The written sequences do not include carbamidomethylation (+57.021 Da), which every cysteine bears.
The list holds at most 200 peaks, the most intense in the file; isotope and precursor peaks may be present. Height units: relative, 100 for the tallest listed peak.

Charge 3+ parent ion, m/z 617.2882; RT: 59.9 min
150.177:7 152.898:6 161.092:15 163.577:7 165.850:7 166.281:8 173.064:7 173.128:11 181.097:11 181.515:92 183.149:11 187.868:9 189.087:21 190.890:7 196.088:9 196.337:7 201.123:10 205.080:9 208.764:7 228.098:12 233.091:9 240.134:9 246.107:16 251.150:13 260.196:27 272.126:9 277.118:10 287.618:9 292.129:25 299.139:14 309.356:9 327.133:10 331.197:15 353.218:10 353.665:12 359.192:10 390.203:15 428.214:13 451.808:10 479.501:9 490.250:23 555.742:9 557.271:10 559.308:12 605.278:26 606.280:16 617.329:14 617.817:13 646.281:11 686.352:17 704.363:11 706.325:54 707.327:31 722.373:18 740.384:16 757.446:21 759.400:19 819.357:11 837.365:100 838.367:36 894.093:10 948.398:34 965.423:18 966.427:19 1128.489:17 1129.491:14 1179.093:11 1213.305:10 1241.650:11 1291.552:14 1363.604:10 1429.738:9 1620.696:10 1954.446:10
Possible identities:
  STGISLYYQMTDDDLK (confidence 0.99)
Modified residues: none; Theoretical neutral mass: 1848.8451 Da; Intensity explained: 57%; Cleavages seen: 11 of 15; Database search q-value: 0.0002; From protein: Elongation factor Tu, chloroplastic (CHLRE_12g516200v5, A8JHX9); Location: 72-87; Organism: Chlamydomonas reinhardtii
Fragment assignments: a2+ (161.092), internal-IS-CO (173.128), b2+ (189.087), internal-IS (201.123), b3-H2O+ (228.098), b3+ (246.107), y2+ (260.196), internal-YQ (292.129), internal-YY-CO (299.139), internal-YY (327.133), a4+ (331.197), y6++ (353.665), b4+ (359.192), b5-H2O+ (428.214), y4+ (490.250), y9-H2O++ (555.742), b6+ (559.308), y5+ (605.278), y5+ isotope (606.280), y10++ (646.281), b7-H2O+ (704.363), y6+ (706.325), y6+ isotope (707.327), b7+ (722.373), y7-H2O+ (819.357), y7+ (837.365), y7+ isotope (838.367), y8-NH3+ (948.398), y8+ (965.423), y8+ isotope (966.427), y9+ (1128.489), y9+ isotope (1129.491), y10+ (1291.552)

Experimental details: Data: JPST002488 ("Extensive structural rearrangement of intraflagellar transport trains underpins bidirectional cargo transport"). The material is from Chlamydomonas reinhardtii. The sample: strain: CC-4422 (dhc1b-3, mt+); genotype: dhc1b-3 temperature-sensitive dynein-2 heavy chain mutant; material: cilia; treatment: 34 °C for 10 hours, in situ DSSO cross-linking; medium: Tris-acetate-phosphate (TAP); extract: DSSO cross-linked peptides, size exclusion chromatography fraction; fraction: SEC C4. The protein sample was treated with trypsin for digestion. These spectra were measured on Orbitrap Eclipse.